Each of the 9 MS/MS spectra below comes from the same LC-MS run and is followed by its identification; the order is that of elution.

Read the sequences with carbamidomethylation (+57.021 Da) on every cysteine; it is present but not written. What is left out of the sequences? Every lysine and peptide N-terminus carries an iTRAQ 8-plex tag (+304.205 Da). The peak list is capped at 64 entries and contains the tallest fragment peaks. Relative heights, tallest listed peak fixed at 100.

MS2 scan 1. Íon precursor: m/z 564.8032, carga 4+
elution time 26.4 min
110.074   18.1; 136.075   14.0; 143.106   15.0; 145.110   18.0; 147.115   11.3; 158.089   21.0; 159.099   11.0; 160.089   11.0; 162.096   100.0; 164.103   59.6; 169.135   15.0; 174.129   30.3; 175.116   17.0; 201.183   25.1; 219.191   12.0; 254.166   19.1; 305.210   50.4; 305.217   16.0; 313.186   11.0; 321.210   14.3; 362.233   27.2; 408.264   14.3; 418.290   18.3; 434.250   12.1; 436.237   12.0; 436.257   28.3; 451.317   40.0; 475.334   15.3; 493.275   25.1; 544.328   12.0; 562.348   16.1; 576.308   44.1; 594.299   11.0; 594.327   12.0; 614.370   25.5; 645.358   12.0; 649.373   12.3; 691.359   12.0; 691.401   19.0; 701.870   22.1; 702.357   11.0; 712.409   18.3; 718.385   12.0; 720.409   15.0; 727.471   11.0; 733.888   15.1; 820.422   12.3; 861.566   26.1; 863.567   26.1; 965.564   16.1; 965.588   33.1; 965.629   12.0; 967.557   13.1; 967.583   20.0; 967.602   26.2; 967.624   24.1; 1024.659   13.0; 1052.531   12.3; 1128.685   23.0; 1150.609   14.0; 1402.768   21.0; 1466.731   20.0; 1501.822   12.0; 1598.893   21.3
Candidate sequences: {"MGTPVPRPPQDM(ox)GQIGVR": "good"}
Intensity explained: 19%; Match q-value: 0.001
Peaks accounted for:
175.116 → y1
305.217 → tag ion
408.264 → a1
436.257 → b1
493.275 → b2
576.308 → b3-18
594.327 → b3
712.409 → y7-64
733.888 → y13(2+)
1402.768 → y13-64
1466.731 → y13
1501.822 → y14-64

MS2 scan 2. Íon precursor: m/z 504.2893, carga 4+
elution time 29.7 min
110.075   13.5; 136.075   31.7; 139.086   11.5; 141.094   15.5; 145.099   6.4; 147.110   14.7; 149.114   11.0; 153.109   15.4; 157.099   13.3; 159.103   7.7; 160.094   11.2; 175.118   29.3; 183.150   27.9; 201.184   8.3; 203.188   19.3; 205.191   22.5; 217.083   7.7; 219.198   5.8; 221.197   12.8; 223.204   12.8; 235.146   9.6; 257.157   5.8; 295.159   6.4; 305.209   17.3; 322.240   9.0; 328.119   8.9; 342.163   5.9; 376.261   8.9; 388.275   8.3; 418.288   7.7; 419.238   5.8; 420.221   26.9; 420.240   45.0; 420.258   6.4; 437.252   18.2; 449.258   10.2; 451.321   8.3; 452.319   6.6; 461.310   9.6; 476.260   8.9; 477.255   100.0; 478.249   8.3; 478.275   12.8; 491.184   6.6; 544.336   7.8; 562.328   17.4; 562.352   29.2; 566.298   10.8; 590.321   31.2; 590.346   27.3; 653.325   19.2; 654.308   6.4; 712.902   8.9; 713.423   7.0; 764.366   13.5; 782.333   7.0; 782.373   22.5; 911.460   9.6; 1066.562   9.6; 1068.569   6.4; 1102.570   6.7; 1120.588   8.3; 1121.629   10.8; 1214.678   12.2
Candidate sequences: {"DGLPLKESEYVR": "firm"}
Intensity explained: 46%; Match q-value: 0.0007
Peaks accounted for:
136.075 → Y immonium
175.118 → y1
217.083 → internal ES
257.157 → y2-17
419.238 → y3-18
420.221 → y3-17
420.240 → b1
437.252 → y3
449.258 → a2
477.255 → b2
562.352 → a3
566.298 → y4
590.346 → b3
653.325 → y5
712.902 → y9(2+)
764.366 → y6-18
782.373 → y6
1214.678 → y7

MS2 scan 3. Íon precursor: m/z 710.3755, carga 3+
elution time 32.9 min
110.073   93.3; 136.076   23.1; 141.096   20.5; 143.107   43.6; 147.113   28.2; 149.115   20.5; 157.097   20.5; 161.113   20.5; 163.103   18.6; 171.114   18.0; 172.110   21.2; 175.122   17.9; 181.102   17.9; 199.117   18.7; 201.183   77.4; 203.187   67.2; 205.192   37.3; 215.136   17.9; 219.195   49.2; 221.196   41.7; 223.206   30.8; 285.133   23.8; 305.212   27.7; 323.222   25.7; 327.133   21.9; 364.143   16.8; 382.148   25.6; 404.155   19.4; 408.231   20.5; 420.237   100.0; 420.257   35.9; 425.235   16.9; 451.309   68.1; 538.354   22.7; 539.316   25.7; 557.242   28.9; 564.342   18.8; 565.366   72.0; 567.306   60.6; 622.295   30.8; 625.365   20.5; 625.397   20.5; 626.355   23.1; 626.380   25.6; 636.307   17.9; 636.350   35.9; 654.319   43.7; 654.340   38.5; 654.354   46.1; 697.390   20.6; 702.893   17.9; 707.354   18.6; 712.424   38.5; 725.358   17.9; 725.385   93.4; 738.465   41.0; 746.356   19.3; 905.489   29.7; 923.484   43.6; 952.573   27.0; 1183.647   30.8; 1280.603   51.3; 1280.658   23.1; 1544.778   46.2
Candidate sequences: {"DFSAPTLEDHFNK": "firm"}
Intensity explained: 35%; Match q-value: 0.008
Peaks accounted for:
110.073 → H immonium
305.212 → tag ion
420.237 → b1
539.316 → a2
565.366 → y2
567.306 → b2
626.355 → a3
654.340 → b3
654.354 → y8(2+)
697.390 → a4
707.354 → b4-18
712.424 → y3
725.385 → b4
923.484 → b6
1544.778 → y11-18

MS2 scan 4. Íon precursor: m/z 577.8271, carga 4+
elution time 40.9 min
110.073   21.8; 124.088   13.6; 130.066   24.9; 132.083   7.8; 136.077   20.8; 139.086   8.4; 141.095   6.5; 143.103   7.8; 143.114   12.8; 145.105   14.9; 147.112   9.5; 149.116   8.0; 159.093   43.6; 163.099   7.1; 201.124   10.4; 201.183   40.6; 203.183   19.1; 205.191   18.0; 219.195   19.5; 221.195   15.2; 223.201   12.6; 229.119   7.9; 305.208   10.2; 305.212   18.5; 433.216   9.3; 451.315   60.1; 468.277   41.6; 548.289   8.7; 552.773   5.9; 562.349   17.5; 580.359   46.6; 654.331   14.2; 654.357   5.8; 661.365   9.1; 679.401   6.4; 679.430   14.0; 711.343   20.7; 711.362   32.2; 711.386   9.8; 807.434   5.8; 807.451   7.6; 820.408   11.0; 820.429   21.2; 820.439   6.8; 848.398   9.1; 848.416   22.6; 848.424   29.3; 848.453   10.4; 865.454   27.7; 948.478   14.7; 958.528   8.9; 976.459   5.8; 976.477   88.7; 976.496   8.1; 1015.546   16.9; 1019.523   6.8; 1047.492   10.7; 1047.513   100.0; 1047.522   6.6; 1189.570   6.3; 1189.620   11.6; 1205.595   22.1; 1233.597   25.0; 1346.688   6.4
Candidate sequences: {"YGEGHQAWIIGIVEK": "firm"}
Intensity explained: 57%; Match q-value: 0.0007
Peaks accounted for:
110.073 → H immonium
136.077 → Y immonium
159.093 → W immonium
201.124 → internal VE-28
229.119 → internal VE
305.212 → tag ion
451.315 → y1
468.277 → b1
562.349 → y2-18
580.359 → y2
654.331 → b3
679.430 → y3
711.362 → b4
820.429 → a5
848.424 → b5
948.478 → a6
976.477 → b6
1019.523 → a7
1047.513 → b7
1205.595 → a8
1233.597 → b8
1346.688 → b9

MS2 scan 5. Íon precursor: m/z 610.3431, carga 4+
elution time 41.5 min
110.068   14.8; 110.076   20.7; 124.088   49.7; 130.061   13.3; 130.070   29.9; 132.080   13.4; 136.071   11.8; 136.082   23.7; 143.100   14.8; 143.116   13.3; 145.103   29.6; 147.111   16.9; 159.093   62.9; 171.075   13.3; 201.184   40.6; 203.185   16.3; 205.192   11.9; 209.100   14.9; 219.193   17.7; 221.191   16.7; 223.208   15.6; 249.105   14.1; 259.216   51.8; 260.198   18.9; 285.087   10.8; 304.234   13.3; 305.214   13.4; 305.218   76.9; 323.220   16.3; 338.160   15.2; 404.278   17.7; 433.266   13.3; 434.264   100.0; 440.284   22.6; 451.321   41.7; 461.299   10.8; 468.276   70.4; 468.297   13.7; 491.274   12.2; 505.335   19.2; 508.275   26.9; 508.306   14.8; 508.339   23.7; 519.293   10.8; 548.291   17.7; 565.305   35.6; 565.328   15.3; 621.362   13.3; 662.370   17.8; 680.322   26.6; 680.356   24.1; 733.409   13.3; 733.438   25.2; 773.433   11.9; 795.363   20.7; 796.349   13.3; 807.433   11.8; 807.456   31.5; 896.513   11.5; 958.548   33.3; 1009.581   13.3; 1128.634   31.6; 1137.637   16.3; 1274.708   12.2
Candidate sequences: {"VTVEYLQHVVEQNSGK": "good"}
Intensity explained: 13%; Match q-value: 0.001
Peaks accounted for:
305.214 → tag ion
404.278 → b1
451.321 → y1
505.335 → b2
508.339 → y2
733.438 → b4
896.513 → b5
1009.581 → b6
1137.637 → b7
1274.708 → b8

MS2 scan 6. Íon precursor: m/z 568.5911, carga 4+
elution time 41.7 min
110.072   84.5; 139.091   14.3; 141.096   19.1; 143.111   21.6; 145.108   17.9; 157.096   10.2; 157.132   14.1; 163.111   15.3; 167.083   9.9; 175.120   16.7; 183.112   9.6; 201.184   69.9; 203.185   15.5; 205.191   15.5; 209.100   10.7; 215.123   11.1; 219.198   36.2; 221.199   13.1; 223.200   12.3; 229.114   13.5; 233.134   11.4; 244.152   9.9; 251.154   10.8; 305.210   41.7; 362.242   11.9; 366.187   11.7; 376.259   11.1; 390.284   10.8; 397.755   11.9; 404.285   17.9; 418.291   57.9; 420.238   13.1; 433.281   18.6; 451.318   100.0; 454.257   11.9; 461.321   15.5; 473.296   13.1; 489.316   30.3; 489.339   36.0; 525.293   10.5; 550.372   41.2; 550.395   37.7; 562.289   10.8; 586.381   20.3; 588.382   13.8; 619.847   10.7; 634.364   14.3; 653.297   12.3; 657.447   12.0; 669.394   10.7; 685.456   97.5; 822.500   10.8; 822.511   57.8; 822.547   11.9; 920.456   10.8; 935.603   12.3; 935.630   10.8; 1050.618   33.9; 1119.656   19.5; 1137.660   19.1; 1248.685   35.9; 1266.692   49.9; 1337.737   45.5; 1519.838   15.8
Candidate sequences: {"IAPVHIDSEAISALVK": "firm"}
Intensity explained: 48%; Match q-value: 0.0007
Peaks accounted for:
110.072 → H immonium
418.291 → b1
451.318 → y1
489.339 → b2
550.395 → y2
586.381 → b3
685.456 → b4
822.511 → b5
935.603 → b6
1050.618 → b7
1119.656 → b8-18
1137.660 → b8
1248.685 → b9-18
1266.692 → b9
1337.737 → b10
1519.838 → b12-18

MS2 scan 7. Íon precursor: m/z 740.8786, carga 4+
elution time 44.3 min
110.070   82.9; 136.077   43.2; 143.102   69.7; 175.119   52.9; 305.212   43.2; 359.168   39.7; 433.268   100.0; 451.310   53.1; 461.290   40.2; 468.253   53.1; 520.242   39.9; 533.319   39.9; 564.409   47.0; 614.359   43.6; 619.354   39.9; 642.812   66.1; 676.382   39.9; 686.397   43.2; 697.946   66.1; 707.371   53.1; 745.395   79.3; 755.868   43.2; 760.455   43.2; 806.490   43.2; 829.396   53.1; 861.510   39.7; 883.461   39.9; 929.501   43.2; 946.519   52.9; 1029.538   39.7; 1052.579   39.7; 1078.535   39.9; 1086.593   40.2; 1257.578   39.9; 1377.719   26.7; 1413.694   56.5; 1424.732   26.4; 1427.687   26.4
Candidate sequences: {"QWGHNELDEPFFTNPVMYK": "good"}
Intensity explained: 36%; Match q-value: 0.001
Peaks accounted for:
110.070 → H immonium
136.077 → Y immonium
305.212 → tag ion
433.268 → b1
451.310 → y1
520.242 → b6-17(2+)
619.354 → b2
642.812 → b8(2+)
676.382 → b3
755.868 → b10(2+)
829.396 → b11(2+)
1413.694 → b9

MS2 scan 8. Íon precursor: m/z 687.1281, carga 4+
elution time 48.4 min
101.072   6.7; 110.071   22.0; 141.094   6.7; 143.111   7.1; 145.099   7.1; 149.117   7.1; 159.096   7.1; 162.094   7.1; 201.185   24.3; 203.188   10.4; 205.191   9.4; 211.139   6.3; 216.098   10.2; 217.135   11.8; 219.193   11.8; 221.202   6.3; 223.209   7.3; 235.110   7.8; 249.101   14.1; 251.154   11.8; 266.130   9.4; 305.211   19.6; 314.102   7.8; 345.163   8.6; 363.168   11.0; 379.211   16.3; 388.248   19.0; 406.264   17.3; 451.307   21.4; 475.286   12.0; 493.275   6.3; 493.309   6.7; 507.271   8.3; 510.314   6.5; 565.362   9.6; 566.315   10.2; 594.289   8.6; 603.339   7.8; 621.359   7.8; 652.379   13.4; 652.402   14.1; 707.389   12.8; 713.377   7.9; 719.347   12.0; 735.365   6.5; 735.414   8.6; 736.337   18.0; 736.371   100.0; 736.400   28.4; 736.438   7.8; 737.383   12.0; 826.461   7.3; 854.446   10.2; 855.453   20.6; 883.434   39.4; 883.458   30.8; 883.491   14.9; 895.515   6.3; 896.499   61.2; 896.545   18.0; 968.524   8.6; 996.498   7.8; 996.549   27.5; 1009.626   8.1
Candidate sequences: {"TSQDFLFSQLQHLPFSNK": "good"}
Intensity explained: 41%; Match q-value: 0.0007
Peaks accounted for:
101.072 → Q immonium
110.071 → H immonium
363.168 → internal FSQ
379.211 → internal LQH
406.264 → b1
475.286 → b2-18
507.271 → internal QLQH
565.362 → y2
603.339 → b3-18
621.359 → b3
652.402 → y3
719.347 → b4-17
736.371 → b4
883.458 → b5
896.499 → y5
996.549 → b6
1009.626 → y6

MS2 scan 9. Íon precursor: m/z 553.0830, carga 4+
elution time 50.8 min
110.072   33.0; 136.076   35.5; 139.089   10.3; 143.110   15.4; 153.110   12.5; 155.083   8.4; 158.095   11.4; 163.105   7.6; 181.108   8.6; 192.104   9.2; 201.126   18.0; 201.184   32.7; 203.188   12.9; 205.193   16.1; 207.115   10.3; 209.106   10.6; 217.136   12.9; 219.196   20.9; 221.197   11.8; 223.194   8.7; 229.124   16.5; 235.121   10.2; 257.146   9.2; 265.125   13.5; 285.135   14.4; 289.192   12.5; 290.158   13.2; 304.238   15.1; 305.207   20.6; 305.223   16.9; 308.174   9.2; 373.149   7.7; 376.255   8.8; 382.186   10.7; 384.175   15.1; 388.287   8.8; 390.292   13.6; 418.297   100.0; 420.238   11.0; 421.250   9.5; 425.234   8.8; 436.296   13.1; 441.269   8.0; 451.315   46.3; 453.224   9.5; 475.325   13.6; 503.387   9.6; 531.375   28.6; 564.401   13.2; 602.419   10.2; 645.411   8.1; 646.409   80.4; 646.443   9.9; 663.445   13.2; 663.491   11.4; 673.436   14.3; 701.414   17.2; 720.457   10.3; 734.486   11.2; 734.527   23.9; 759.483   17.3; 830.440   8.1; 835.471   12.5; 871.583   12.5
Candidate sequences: {"LIDLAYTPFHAVLK": "firm"}
Intensity explained: 39%; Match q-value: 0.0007
Peaks accounted for:
110.072 → H immonium
136.076 → Y immonium
382.186 → internal PFH
418.297 → b1
451.315 → y1
453.224 → internal PFHA
503.387 → a2
531.375 → b2
564.401 → y2
646.409 → b3
646.443 → y3-17
759.483 → b4
871.583 → y5

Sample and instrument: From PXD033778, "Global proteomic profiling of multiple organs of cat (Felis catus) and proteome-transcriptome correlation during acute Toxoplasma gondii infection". Sample organism: Felis catus. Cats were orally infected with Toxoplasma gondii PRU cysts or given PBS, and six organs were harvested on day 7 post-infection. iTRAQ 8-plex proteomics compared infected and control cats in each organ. Conditions of this sample: time: 7 days post-infection. Protease for the digest: trypsin. Source instrument: TripleTOF 5600.